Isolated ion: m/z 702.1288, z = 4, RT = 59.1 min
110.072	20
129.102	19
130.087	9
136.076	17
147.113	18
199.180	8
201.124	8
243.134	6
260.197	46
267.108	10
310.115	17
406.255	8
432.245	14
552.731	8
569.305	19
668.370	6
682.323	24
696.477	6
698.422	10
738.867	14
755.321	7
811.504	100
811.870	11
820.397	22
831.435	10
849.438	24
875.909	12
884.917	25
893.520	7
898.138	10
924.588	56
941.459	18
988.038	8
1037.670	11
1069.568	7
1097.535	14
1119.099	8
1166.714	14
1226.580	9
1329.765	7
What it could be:
1) LSLRILDILEYIHEHEYVHGDIK: high
Mods: none
Theoretical neutral mass: 2804.4861 Da
Cleavages seen: 17 of 22
Source protein: Serine/threonine-protein kinase VRK1 (VRK1, Q99986)
Residues: 157-179
Organism: Homo sapiens
Peak assignments:
147.113 → y1
260.197 → y2
432.245 → y4
569.305 → y5
668.370 → y6
831.435 → y7
1097.535 → y9
1226.580 → y10
682.323 → y11²⁺
738.867 → y12²⁺
820.397 → y13²⁺
884.917 → y14²⁺
941.459 → y15²⁺
898.138 → y22³⁺
201.124 → b2
696.477 → b6
811.504 → b7
406.255 → b7²⁺
924.588 → b8
1037.670 → b9
1166.714 → b10
988.038 → b16²⁺
1069.568 → b17²⁺
1119.099 → b18²⁺
849.438 → b21³⁺
129.102 → y1-H2O
130.087 → y1-NH3
875.909 → y14-H2O²⁺
243.134 → internal-LE
267.108 → internal-HE
310.115 → internal-HGD
110.072 → immonium H
136.076 → immonium Y

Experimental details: Sampled organism(s): Homo sapiens. Ion dissociation was performed by HCD.